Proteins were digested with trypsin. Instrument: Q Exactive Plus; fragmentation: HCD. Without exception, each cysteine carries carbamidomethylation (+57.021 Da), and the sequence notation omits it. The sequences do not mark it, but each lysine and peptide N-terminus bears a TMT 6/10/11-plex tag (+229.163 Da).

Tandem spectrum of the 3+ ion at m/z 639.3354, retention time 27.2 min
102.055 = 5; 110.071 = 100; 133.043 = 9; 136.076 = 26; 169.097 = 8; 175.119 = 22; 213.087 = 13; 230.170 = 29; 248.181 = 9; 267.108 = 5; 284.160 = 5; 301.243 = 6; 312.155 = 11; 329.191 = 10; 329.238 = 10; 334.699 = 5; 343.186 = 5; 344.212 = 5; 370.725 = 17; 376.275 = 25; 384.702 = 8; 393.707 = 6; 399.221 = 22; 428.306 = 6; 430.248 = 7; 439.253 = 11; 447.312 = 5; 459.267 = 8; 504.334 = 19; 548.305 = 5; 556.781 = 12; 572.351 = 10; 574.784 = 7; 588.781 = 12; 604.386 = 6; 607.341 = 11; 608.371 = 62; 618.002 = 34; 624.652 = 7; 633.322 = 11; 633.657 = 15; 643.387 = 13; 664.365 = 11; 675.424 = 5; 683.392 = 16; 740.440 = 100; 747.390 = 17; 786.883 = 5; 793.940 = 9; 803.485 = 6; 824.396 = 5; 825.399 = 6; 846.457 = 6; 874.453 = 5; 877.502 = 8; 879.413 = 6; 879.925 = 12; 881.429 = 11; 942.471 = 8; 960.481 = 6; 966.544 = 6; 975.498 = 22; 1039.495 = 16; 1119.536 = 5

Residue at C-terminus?
That is arginine (R).

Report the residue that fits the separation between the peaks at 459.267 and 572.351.
The step is 113.084; leucine or isoleucine (L/I) has residue mass 113.084 and matches it.

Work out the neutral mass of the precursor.
It comes to 1914.984 Da, via (m/z − 1.00728) × 3.

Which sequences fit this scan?
1. VVGM(ox)DYEHPALVNAR - 0.99

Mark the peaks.
- 740.440: y7
- 110.071: immonium H
- 618.002: p-CH4SO 3+
- 230.170: whole tag
- 136.076: immonium Y
- 975.498: b7-CH4SO
- 175.119: y1
- 370.725: y7 2+
- 747.390: b5
- 1039.495: b7
- 683.392: b5-CH4SO
- 633.657: p-NH3 3+
- 643.387: y6
- 588.781: b8 2+
- 439.253: y8 2+
- 572.351: y5
- 329.238: b1
- 169.097: internal PA
- 877.502: y8
- 459.267: y4
- 301.243: a1
- 428.306: b2
- 846.457: b6-CH4SO
- 102.055: immonium E
- 267.108: internal EH

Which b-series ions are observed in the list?
b1, b2, b5, b7 and b8.

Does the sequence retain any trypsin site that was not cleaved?
Zero.

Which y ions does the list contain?
y1, y4, y5, y6, y7 and y8.